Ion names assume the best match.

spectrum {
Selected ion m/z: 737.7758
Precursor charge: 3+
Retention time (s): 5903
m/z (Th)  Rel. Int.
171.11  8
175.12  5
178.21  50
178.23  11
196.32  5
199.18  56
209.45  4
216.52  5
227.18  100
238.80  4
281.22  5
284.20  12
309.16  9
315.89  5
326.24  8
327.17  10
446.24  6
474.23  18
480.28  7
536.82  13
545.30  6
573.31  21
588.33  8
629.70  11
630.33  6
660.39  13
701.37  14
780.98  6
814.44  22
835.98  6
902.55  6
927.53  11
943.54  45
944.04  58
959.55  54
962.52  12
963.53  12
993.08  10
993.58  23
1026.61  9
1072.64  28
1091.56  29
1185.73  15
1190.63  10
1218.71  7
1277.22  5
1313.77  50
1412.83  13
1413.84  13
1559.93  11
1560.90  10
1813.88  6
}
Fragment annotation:
| m/z | ion |
|---|---|
| 660.39 | y6 |
| 959.55 | y8 |
| 480.28 | y8++ |
| 1072.64 | y9 |
| 536.82 | y9++ |
| 1185.73 | y10 |
| 1313.77 | y12 |
| 1412.83 | y13 |
| 1559.93 | y14 |
| 943.54 | y17++ |
| 993.08 | y18++ |
| 227.18 | b2 |
| 326.24 | b3 |
| 1026.61 | b10 |
| 835.98 | y15-NH3++ |
| 199.18 | a2 |
| 309.16 | PTQ-H2O internal |
| 327.17 | PTQ internal |
| 474.23 | PTQF internal |
| 573.31 | PTQFV internal |
| 944.04 | y17++ isotope |
| 993.58 | y18++ isotope |
| 1413.84 | y13 isotope |
Putative peptide: ILVPTQFVGAIIGK[+114.0429]EGLTIK
Confidence: 85%
PTMs: a diglycine remnant of ubiquitin on K14
Chemical formula: C103H175N25O28
Monoisotopic mass: 2210.3038 Da
Mass error: +0.8 ppm
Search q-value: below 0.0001
Protein: Insulin-like growth factor 2 mRNA-binding protein 2 (IGF2BP2, Q9Y6M1)
Order taken from the database: P4-Q6, G9-A10, G13-K14, E15-K20
Apparently also in the isolation window: LGLVEFNILWNR, charge 2, m/z 737.42; its peaks: b2 171.11, y1 175.12, b3 284.20, y4 588.33, y7 962.52, y8 1091.56, y9 1190.63

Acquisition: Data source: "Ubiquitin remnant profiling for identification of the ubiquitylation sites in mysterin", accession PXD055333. Derived from Homo sapiens. Experimental condition: strain: HEK293T; material: cells; genotype: mysterin RING finger mutant (H4014N) overexpression; extract: K-ε-GG ubiquitin remnant peptide enrichment. Proteins were digested with trypsin. Acquired on Orbitrap Fusion Lumos with HCD.